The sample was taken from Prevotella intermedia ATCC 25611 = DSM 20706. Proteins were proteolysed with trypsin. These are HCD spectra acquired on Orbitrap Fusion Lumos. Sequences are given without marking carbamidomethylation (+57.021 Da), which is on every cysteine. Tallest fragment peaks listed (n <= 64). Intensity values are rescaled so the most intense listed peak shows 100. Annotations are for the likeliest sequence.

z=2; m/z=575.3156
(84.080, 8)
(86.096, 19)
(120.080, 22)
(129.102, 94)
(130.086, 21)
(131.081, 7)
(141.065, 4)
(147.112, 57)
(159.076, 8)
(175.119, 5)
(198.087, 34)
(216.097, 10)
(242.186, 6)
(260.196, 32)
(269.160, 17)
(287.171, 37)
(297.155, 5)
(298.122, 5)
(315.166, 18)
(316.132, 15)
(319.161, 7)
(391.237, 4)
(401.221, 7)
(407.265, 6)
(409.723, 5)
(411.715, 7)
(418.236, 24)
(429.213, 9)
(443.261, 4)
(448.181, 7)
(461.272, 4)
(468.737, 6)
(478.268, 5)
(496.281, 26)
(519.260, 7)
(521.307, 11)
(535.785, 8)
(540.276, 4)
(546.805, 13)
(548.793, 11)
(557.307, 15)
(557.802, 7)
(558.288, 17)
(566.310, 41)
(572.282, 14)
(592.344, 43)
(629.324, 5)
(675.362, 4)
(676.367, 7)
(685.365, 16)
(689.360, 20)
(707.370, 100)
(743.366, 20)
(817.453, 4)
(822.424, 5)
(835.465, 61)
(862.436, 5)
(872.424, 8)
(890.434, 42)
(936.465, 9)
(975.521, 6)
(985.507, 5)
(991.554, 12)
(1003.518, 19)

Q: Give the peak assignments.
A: 707.370 = y(7); 129.102 = y(1)-H2O; 835.465 = y(8); 147.112 = y(1); 592.344 = y(6); 890.434 = b(10); 566.310 = prec-H2O++; 287.171 = a(4); 198.087 = b(3)-H2O; 260.196 = y(2); 496.281 = y(10)++; 418.236 = y(8)++; 120.080 = immonium F; 130.086 = y(1)-NH3; 743.366 = b(9); 1003.518 = b(11); 86.096 = immonium L/I; 315.166 = b(4); 558.288 = b(6); 546.805 = y(11)++; 991.554 = y(10); 521.307 = y(5); 216.097 = b(3); 159.076 = b(2); 84.080 = immonium K-NH3; 872.424 = b(10)-H2O; 131.081 = a(2); 407.265 = y(3); 975.521 = a(11); 242.186 = y(2)-H2O; 297.155 = b(4)-H2O; 985.507 = b(11)-H2O; 629.324 = b(7); 409.723 = y(8)-NH3++; 862.436 = a(10); 443.261 = b(5); 540.276 = b(6)-H2O; 141.065 = b(2)-H2O

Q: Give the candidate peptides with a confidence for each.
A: GTGVKN(deam)AGGFLK (confidence 99%)

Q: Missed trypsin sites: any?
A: Yes, 1; the enzyme did not cut after K5.

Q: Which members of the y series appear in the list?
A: y1, y2, y3, y5, y6, y7, y8, y10 and y11.

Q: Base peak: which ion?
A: The ion observed at m/z 707.370 is y(7). It represents the last 7 residues (NAGGFLK), charge 1+.

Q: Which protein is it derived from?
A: CARDB domain-containing protein (PIOMA14_I_1237, A0A0S3UJS1), residues 479 to 490 (not unique: other genes encoding it, 8).